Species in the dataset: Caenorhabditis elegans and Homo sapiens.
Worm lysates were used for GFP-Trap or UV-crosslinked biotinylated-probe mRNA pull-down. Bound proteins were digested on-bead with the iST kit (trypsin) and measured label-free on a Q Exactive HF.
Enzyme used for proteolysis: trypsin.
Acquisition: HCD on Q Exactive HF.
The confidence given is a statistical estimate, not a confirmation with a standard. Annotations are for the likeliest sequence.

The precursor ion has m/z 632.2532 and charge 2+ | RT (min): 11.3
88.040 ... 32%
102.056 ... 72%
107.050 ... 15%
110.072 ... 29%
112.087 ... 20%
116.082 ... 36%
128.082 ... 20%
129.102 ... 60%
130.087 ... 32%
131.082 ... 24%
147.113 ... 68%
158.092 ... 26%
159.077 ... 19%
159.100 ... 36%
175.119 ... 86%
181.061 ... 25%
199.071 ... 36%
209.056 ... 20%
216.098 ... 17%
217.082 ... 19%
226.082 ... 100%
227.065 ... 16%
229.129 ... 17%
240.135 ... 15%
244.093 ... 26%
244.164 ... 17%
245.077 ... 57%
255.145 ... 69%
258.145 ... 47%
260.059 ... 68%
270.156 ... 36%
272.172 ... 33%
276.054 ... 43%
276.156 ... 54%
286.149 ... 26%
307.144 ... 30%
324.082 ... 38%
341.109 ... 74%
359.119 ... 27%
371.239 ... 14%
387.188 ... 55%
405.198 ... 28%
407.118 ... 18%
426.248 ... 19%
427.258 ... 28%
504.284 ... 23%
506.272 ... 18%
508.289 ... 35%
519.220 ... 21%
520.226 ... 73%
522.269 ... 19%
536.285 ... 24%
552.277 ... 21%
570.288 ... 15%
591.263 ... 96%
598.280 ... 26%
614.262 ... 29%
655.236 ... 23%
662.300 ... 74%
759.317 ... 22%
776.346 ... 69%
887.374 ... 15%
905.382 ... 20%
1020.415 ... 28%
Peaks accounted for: 147.11 [y1], 276.16 [y2], 405.20 [y3], 520.23 [y4], 591.26 [y5], 662.30 [y6], 776.35 [y7], 905.38 [y8], 1020.42 [y9], 244.09 [b2], 359.12 [b3], 129.10 [y1-18], 130.09 [y1-17], 258.15 [y2-18], 387.19 [y3-18], 759.32 [y7-17], 887.37 [y8-18], 226.08 [b2-18], 227.07 [b2-17], 341.11 [b3-18], 655.24 [b6-18], 102.06 [a1], 216.10 [a2], 217.08 [internal DE-28], 245.08 [internal DE], 88.04 [imm D]
Match: ENDENAADEEK (confidence 99%)
Mods: none | Calculated mass: 1262.4899 Da | Cleavages seen: 9 of 10 | Measured neutral mass: 1262.492 Da | Order not shown by the fragments: E1-N2